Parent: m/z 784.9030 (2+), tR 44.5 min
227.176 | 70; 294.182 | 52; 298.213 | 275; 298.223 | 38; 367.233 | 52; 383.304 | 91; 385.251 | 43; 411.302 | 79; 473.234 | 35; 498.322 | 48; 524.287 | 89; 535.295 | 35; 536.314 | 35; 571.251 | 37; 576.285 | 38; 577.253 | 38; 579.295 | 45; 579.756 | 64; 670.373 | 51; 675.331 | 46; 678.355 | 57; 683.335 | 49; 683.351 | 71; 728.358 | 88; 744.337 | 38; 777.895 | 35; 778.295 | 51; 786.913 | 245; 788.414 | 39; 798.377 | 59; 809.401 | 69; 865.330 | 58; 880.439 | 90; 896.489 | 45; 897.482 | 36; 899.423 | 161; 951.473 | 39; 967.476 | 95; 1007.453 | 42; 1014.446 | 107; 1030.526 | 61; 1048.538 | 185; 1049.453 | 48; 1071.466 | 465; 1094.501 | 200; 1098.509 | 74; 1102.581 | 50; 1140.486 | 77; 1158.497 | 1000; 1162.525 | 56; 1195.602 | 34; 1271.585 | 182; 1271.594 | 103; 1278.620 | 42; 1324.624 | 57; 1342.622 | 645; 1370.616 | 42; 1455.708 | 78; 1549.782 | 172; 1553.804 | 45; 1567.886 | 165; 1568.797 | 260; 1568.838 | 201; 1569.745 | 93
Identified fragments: y2 (294.182); y4 (536.314); y5 (683.351); y6 (798.377); y7 (899.423); y8 (1014.446); y9 (1071.466); y10 (1158.497); y10^2 (579.756); y11 (1271.585); y12 (1342.622); y13 (1455.708); y13^2 (728.358); b2 (227.176); b3 (298.213); b4 (411.302); b5 (498.322); b7 (670.373); b11 (1162.525); y10-CH4SO (1094.501); y10-H2O (1140.486); y10-NH3^2 (571.251); y12-CH4SO (1278.620); y12-H2O (1324.624); a4 (383.304); prec (1568.797)
Plausible peptides:
  IIAISGDTDM[Oxidation]EIFK - 99%
Precursor mass error: +7.1 ppm; Matched intensity: 62%

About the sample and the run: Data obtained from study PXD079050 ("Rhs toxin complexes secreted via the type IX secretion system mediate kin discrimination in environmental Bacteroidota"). The sample is from Chryseobacterium nematophagum. Sample conditions: material: culture supernatant (secreted proteins); genotype: wild type; time: overnight culture; extract: TCA precipitation. Cleavage enzyme: trypsin. Spectra from timsTOF HT.